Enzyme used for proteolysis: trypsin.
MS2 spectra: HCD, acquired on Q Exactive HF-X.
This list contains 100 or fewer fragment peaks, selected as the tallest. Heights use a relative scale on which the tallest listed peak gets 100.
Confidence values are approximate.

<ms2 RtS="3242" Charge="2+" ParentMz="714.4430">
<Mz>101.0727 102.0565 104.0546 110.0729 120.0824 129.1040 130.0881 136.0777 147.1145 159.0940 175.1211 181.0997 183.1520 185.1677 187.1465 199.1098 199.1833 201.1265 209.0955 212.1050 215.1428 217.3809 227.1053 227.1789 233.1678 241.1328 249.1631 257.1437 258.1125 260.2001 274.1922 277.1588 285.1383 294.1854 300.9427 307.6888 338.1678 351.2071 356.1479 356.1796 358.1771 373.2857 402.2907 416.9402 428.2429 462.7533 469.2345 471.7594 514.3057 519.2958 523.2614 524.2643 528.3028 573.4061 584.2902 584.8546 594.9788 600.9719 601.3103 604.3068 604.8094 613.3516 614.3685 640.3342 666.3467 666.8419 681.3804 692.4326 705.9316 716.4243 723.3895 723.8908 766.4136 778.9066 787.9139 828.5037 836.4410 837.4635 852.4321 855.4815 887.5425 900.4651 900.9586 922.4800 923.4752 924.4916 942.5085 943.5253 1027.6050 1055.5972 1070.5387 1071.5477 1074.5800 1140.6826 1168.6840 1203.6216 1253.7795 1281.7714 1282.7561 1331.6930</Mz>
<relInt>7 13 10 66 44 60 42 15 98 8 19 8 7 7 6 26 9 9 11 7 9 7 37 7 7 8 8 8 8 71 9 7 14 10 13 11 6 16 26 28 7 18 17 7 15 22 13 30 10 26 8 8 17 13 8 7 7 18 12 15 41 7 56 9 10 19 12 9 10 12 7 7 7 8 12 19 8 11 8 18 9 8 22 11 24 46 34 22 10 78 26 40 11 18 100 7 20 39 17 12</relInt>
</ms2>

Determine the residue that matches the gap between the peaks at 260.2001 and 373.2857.
The gap comes to 113.0856. The residue that fits is leucine or isoleucine (L/I), residue mass 113.0841.

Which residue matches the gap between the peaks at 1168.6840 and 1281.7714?
The gap is 113.0874, which matches leucine or isoleucine (L/I), residue mass 113.0841.

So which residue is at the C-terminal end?
It is lysine (K).

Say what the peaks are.
147.1145: y1 +K
260.2001: y2 +I
373.2857: y3 +L
573.4061: y5 +SL
613.3516: b5
855.4815: b7 +LE
428.2429: b7^2+
942.5085: b8 +S
471.7594: b8^2+
1055.5972: b9 +L
528.3028: b9^2+
1168.6840: b10 +L
1281.7714: b11 +I
129.1040: y1-18
130.0881: y1-17
241.1328: b2-17
837.4635: b7-18
462.7533: b8-18^2+
519.2958: b9-18^2+
1027.6050: a9
1140.6826: a10
1253.7795: a11
705.9316: precursor-17^2+
101.0727: imm. Q
102.0565: imm. E

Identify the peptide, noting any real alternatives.
TRLNQLESLLIK
Match confidence: 99%

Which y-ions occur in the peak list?
y1, y2, y3 and y5.

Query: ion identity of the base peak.
The signal at m/z 1168.6840 is annotated b10: the first 10 residues (TRLNQLESLL), charge 1+.

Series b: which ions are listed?
b5, b7, b8, b9, b10 and b11.